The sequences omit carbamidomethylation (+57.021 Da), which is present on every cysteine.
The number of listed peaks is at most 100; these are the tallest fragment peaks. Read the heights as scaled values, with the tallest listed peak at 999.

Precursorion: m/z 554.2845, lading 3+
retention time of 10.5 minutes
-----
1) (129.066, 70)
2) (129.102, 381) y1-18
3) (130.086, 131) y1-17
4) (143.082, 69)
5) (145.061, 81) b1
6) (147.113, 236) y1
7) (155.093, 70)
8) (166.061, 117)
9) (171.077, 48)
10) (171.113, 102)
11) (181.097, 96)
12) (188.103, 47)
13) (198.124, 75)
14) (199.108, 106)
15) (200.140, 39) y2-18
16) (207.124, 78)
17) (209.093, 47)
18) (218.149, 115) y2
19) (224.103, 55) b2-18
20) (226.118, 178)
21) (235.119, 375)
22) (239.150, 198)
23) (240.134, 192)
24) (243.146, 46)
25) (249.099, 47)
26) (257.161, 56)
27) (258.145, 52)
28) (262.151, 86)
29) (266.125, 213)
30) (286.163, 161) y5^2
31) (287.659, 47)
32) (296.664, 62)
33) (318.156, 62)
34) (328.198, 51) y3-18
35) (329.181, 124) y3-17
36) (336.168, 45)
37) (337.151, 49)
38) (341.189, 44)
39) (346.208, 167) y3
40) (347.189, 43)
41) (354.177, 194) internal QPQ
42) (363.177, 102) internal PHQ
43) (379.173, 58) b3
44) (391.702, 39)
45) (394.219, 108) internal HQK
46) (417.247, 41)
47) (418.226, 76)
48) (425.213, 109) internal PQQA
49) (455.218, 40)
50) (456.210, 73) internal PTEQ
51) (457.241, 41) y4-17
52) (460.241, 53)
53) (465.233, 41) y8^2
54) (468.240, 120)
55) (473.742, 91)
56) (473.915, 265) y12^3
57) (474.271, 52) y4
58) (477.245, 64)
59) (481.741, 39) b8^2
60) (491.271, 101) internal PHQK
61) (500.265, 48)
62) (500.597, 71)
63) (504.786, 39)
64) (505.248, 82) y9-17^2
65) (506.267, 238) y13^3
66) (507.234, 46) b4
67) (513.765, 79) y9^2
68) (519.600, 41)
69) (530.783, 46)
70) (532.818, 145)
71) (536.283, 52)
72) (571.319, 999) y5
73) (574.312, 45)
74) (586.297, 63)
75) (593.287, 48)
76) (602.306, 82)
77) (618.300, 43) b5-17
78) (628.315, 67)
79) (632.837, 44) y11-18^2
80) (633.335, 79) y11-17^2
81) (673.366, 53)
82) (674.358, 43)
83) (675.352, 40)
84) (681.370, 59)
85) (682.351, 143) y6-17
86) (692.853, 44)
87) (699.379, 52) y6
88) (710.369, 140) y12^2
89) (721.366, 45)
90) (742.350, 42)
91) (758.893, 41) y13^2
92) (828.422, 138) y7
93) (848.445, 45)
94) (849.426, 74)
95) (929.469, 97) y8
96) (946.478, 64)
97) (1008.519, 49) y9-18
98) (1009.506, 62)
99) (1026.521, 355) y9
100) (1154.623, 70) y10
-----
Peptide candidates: {"[Carbamyl]-TPHQKPTEQPQQAK": 0.99}
Mods: carbamylation on the N-terminus; Calculated monoisotopic mass: 1659.8329 Da; Bonds covered: 13 of 13; Source protein: NFX1-type zinc finger-containing protein 1 (ZNFX1, Q9P2E3); Position in protein: 129-142; Neutral mass: 1659.832 Da; Order not fixed by the main ion series: none

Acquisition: The specimen is from Homo sapiens. Recorded for this sample: clinical group: histologically normal; time: adult; material: CD4+ T cells; extract: basic reversed-phase peptide fractionation; method: basic reversed-phase fractionation, LTQ Orbitrap Elite; fraction: 03. The protease here was trypsin. Which fragmentation method? HCD.